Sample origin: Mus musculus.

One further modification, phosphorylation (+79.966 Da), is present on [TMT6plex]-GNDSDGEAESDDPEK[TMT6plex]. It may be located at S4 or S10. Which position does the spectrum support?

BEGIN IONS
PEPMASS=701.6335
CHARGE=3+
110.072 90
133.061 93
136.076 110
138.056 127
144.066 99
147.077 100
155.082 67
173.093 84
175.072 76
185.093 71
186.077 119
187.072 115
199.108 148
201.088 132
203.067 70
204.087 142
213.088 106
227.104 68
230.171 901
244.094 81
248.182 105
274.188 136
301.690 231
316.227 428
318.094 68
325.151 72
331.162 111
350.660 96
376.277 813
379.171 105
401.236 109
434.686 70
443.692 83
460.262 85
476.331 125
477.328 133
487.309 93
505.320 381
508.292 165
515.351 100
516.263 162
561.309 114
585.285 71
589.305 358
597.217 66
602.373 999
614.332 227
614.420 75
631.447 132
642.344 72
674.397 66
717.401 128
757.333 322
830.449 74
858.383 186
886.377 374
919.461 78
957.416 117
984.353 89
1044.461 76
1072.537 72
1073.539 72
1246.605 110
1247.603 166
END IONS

Agreement with y6 at 919.461 and b7 at 984.353 is found for S4 but not for S10. The modification sits at S4, so the peptide is [TMT6plex]-GNDS[Phospho]DGEAESDDPEK[TMT6plex].

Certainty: almost certain, 99%
Fragment assignments: 230.171 whole tag; 301.690 y3^2; 318.094 int. SDD; 376.277 y1; 401.236 b2; 487.309 y2-H2O; 505.320 y2; 516.263 b3; 585.285 b4-H3PO4; 602.373 y3; 717.401 y4; 757.333 b6-H3PO4; 886.377 b7-H3PO4; 919.461 y6; 957.416 b8-H3PO4; 984.353 b7